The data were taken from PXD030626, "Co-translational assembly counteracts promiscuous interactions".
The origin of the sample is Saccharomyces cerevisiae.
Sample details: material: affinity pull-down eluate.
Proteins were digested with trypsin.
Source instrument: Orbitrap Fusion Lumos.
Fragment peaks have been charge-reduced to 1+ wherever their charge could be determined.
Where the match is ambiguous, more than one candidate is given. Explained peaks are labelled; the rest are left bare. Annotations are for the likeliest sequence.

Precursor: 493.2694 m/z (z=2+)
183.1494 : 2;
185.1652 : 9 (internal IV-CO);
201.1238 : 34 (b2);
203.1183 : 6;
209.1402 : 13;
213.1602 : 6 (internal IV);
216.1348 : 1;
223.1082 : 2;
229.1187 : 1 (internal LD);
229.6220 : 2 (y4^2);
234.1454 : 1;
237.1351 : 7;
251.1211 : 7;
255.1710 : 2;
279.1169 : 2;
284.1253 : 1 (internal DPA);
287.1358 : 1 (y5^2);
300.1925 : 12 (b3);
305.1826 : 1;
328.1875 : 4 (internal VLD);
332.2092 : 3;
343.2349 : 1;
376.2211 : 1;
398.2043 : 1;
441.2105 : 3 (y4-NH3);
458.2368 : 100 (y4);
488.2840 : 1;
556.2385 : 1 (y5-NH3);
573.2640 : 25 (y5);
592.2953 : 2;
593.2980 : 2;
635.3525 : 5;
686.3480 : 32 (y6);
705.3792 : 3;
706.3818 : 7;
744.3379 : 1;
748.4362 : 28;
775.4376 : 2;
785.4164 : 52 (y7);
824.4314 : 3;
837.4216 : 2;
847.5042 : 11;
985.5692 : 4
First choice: SIVLDPADR (confident)
Modifications: none | Chemical formula: C42H72N12O15 | Precursor error: +0.2 ppm | Share of listed intensity explained: 70% | Cleavages seen: 4 of 8 | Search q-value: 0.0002 | Protein: Pre-rRNA-processing protein IPI3 (IPI3, P53877) | Protein positions: 262-270 | Measured neutral mass: 984.524 Da